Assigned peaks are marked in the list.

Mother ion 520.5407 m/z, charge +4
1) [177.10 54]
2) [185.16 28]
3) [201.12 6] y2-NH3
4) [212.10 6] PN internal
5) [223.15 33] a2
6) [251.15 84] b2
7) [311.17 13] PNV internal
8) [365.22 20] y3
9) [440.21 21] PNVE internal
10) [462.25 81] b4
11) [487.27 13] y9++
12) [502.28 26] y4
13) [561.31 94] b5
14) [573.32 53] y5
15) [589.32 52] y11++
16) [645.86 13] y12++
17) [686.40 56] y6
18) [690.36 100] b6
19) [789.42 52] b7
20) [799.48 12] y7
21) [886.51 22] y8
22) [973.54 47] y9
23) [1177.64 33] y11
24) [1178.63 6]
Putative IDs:
  HLPNVEVIGFSSLLAHFAK (favoured, 75%)
  HLPNVEVLGFSSLLAHFAK (outside chance, 25%)
The I/L forms fit the peaks equally well.
Precursor neutral mass: 2078.134 Da

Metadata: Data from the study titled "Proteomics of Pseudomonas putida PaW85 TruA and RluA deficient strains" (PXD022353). The sample was taken from Pseudomonas putida KT2440. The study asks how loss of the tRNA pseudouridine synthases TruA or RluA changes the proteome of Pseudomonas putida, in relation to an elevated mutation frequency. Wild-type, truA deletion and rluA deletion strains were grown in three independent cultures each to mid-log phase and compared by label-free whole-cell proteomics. Sample conditions: strain: PaW85 (KT2440 isogenic); material: whole cells; genotype: rluA deletion; medium: M9 glucose + casamino acids; time: mid-log phase. Digested with trypsin. The instrument in this experiment was LTQ Orbitrap XL.